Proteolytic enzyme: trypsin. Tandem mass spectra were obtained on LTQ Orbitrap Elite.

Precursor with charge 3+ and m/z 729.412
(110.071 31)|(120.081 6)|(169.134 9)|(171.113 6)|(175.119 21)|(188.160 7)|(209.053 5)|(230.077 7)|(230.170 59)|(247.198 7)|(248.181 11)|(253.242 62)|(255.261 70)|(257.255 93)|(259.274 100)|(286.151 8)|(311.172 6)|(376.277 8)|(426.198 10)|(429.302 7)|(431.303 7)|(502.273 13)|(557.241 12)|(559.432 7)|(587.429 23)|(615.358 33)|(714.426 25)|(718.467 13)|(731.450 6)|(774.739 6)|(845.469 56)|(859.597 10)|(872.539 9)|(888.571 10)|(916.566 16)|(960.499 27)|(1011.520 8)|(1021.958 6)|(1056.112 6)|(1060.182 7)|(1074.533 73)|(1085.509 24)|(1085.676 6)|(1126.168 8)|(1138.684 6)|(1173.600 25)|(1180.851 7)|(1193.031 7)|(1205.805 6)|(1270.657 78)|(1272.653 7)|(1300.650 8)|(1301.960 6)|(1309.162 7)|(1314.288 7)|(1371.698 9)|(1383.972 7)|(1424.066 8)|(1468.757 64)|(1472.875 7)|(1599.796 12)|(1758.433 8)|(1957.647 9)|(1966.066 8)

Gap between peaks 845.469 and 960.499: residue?
For a gap of 115.030, the match is aspartate (D), with residue mass 115.027.

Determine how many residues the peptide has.
Residues: 15.

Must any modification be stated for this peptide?
Yes. Modification entry: a TMT 6/10/11-plex tag on the N-terminus and a TMT 6/10/11-plex tag on K1.

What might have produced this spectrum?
{"(tmt)-K(tmt)MPTPVNDMVLAQQR": "high"}

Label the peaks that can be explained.
ion	m/z
y1	175.119
y4	502.273
y5	615.358
y6	714.426
y7	845.469
y8	960.499
y9	1074.533
y10	1173.600
y11	1270.657
y12	1371.698
y13	1468.757
y14	1599.796
b1	587.429
b2	718.467
b4	916.566
y2-17	286.151
a1	559.432
a4	888.571
internal ND	230.077
internal PVN	311.172
internal PVND	426.198
internal PVNDM	557.241
cleaved tag	230.170

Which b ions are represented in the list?
b1, b2 and b4.

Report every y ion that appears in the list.
y1, y4, y5, y6, y7, y8, y9, y10, y11, y12, y13 and y14.